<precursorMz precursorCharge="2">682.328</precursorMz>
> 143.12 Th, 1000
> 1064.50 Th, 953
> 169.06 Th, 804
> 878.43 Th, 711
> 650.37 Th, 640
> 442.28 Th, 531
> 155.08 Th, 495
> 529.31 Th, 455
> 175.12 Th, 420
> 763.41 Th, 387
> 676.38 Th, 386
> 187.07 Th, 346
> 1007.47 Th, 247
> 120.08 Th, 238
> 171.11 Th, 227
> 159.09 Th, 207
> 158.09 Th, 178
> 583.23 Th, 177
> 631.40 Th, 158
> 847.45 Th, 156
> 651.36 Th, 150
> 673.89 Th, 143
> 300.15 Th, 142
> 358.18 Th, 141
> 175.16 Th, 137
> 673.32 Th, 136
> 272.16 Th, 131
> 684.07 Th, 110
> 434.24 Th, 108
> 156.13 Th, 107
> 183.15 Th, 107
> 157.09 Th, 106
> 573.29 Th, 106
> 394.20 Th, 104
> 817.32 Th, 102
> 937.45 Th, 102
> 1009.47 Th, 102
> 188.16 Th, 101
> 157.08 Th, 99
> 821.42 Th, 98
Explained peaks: y(1) +R (175.12); y(4) +PGL (442.28); y(5) +S (529.31); y(6) +F (676.38); y(7) +S (763.41); y(8) +D (878.43); y(9) +E (1007.47); y(10) +G (1064.50); b(2) +[+42.0106]-SG (187.07); b(3) +L (300.15); y(1)-NH3 (158.09); b(2)-H2O (169.06); b(6)-H2O (583.23); b(8)-H2O (817.32); a(3) (272.16); precursor-H2O^2 (673.32); int GL-CO (143.12); int PG (155.08); int GL (171.11); imm. F (120.08)
Best candidate: [+42.0106]-SGLGEDSFSPGLR
P(correct): 0.99
Also possible: none found
Modifications: acetylation on the N-terminus
Chemical formula: C58H90N16O22
Intensity explained: 73%
Bonds covered: 9 of 12
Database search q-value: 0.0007
Protein: Plasmid-related protein (HaLaN_17975, A0A699ZPG8)
Residues: 2-14
Neutral mass: 1362.641 Da
Residues whose order the peaks leave open: S1-G2, P10-L12

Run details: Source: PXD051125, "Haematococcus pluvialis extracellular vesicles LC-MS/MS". Proteolysis: trypsin.